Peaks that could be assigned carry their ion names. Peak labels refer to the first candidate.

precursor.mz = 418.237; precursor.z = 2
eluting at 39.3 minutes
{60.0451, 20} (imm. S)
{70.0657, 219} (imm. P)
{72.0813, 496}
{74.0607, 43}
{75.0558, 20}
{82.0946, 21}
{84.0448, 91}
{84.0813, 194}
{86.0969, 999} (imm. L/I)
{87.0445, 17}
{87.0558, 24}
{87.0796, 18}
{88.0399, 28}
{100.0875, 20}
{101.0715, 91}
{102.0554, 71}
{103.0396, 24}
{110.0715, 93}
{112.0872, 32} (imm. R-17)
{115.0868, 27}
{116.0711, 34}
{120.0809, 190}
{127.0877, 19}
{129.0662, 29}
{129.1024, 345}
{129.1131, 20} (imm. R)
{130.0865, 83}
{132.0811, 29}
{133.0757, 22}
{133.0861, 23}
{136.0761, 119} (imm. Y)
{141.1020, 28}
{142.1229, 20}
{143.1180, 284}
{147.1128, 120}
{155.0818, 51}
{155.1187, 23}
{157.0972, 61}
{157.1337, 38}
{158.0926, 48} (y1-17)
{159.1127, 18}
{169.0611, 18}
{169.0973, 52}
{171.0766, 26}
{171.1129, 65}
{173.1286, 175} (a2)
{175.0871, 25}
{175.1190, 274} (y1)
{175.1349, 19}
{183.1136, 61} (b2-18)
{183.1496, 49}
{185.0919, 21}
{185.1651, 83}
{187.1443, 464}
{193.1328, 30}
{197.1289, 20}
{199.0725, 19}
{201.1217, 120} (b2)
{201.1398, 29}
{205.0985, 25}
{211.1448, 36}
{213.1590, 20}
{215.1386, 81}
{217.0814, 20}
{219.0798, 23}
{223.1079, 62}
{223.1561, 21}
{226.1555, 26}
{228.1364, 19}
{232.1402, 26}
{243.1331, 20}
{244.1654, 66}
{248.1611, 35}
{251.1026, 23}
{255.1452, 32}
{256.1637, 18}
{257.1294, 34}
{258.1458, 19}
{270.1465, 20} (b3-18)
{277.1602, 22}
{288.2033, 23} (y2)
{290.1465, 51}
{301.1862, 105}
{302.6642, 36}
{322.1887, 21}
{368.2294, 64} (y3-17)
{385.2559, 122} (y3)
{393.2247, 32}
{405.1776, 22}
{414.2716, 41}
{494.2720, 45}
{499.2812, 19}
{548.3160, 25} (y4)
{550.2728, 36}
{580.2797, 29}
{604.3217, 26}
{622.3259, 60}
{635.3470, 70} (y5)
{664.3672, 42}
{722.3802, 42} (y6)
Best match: LSSYPIR - 99%
Molecular formula: C38H62N10O11; Calculated mass: 834.4600 Da; Cleavages seen: 6 of 6; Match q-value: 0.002; Source protein: Nuclear pore complex protein Nup133 (Nup133, Q8R0G9); Species: Mus musculus

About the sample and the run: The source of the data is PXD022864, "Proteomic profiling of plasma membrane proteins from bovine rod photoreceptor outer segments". The study covers Bos taurus and Mus musculus. Conditions of this sample: material: retina serial section; section number: 6. enzyme=trypsin. Data were collected with HCD fragmentation on Q Exactive HF.